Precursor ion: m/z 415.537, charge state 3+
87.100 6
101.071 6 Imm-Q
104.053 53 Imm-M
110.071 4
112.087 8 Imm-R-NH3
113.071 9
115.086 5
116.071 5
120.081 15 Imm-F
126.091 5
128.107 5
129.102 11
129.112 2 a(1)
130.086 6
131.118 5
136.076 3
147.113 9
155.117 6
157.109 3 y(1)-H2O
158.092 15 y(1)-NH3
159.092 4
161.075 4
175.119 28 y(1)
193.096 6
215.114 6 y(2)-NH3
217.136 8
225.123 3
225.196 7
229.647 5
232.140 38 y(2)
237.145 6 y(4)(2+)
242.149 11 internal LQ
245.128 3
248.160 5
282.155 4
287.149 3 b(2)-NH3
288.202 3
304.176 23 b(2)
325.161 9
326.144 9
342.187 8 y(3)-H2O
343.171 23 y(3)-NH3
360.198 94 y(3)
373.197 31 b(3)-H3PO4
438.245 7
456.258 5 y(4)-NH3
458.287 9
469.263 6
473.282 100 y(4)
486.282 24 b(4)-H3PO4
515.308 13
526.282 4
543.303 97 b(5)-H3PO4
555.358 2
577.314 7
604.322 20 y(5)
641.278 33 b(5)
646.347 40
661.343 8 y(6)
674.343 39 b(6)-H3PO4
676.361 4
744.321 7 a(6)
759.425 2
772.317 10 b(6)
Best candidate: RFS[Phospho]LGMLQGR (prob. 0.99)
Molecular formula: C50H86N17O16PS
Explained intensity: 75%
Bond coverage: 7 of 9
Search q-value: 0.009
Measured neutral mass: 1243.589 Da

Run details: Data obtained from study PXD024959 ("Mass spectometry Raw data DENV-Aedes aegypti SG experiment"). Species in the dataset: Aedes aegypti and Dengue virus. DENV2 virions grown in C6/36 cells, sucrose-gradient purified, incubated 1 h at 30 °C with or without salivary gland extract, re-purified, heat inactivated, precipitated, trypsin digested; LC-MS/MS on Orbitrap; Mascot/Scaffold search. Digestion was done with trypsin.